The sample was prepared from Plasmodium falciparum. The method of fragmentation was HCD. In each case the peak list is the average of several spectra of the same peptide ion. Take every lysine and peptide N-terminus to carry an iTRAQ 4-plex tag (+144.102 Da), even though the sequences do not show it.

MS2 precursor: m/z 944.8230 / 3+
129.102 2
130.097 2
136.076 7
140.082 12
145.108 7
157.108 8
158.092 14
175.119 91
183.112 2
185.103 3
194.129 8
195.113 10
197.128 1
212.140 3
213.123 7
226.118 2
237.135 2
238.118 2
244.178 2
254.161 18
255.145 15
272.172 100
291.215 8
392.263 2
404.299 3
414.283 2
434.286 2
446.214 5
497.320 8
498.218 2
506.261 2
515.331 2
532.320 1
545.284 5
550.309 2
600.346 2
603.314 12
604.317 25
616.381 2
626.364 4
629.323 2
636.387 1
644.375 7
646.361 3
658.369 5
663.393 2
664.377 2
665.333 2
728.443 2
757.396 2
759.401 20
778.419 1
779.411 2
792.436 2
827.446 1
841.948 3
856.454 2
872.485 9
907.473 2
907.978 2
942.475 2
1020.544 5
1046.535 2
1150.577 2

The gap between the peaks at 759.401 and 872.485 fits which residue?
Taking the difference yields 113.084, in agreement with leucine or isoleucine (L/I), residue mass 113.084.

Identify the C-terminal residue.
Residue: arginine (R).

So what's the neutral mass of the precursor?
Taking the proton mass 1.00728 off the m/z and then multiplying by 3 gives 2831.447 Da.

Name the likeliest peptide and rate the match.
VLGTEDLYDYIDKYNIELDPR
Confidence: 0.99

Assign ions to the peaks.
y1 (175.119), y2 (272.172), y5 (629.323), y7 (856.454), y9++ (646.361), y12++ (841.948), b1 (244.178), b3 (414.283), b4 (515.331), b5 (644.375), b6 (759.401), b7 (872.485), b9 (1150.577), b13++ (907.473), y1-H2O (157.108), y1-NH3 (158.092), y2-H2O (254.161), y2-NH3 (255.145), b4-H2O (497.320), b5-H2O (626.364), a5 (616.381), int KYN (550.309), int KYNI (663.393), int YIDK (664.377), int DKYN (665.333), Y immonium (136.076), intact tag (145.108), b13++ 13C (907.978)

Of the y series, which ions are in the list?
y1, y2, y5, y7, y9 and y12.